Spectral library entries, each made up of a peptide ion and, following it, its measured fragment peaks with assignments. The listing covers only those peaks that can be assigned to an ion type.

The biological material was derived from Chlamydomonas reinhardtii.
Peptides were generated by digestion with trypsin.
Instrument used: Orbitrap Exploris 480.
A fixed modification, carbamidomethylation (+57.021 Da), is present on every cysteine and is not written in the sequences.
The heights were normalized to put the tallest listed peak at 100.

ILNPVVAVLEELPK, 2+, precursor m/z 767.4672
(169.134,31) (PV-CO internal)
(197.129,36) (PV internal)
(199.181,79) (a2)
(212.104,19) (NP internal)
(227.176,60) (b2)
(228.136,17) (LN internal)
(244.165,33) (y2)
(296.198,27) (PVV internal)
(311.173,18) (NPV internal)
(341.218,37) (b3)
(367.235,14) (PVVA internal)
(410.239,15) (NPVV internal)
(486.295,11) (y4)
(520.314,11) (b5-NH3)
(597.361,19) (y11²⁺)
(615.338,13) (y5)
(728.420,29) (y6)
(827.493,21) (y7)
(898.527,87) (y8)
(997.592,76) (y9)
(1096.672,13) (y10)
(1193.715,100) (y11)
(1307.757,32) (y12)
Estimated confidence: confident, 99%